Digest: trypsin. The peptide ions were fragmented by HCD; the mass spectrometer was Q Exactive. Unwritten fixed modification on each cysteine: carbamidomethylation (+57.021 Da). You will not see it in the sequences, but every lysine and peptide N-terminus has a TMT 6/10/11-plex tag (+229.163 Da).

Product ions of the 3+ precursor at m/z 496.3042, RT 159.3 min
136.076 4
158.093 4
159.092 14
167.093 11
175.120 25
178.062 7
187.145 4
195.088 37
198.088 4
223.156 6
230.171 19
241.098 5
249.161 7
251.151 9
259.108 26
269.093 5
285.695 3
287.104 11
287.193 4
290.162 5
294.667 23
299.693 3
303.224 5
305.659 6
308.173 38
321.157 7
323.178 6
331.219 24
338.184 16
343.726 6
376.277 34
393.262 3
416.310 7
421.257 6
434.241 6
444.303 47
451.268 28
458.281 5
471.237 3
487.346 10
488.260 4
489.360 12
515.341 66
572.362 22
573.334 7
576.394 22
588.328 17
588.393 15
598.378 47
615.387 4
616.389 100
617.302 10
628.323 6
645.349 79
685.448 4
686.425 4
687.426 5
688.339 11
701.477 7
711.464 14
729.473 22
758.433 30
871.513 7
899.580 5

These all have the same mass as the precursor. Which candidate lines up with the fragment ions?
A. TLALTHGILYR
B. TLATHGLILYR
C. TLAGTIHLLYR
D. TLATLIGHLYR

Candidate D. A count of matched b and y ions gives 8 for A, 8 for B, 8 for C and 15 for D.

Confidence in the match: 0.99
Identified fragments: 136.076 (imm(Y)) | 158.093 (y1-NH3) | 167.093 (internal-GH-CO) | 175.120 (y1) | 195.088 (internal-GH) | 223.156 (internal-HL-CO) | 230.171 (whole tag) | 251.151 (internal-HL) | 294.667 (y4 2+) | 303.224 (a1) | 308.173 (internal-IGH) | 321.157 (y2-NH3) | 323.178 (y5 2+) | 331.219 (b1) | 338.184 (y2) | 416.310 (a2) | 421.257 (internal-LIGH) | 434.241 (y3-NH3) | 444.303 (b2) | 451.268 (y3) | 471.237 (internal-GHLY) | 487.346 (a3) | 515.341 (b3) | 588.328 (y4) | 588.393 (a4) | 598.378 (b4-H2O) | 616.389 (b4) | 628.323 (y5-NH3) | 645.349 (y5) | 701.477 (a5) | 711.464 (b5-H2O) | 729.473 (b5) | 758.433 (y6) | 871.513 (y7) | 899.580 (b7)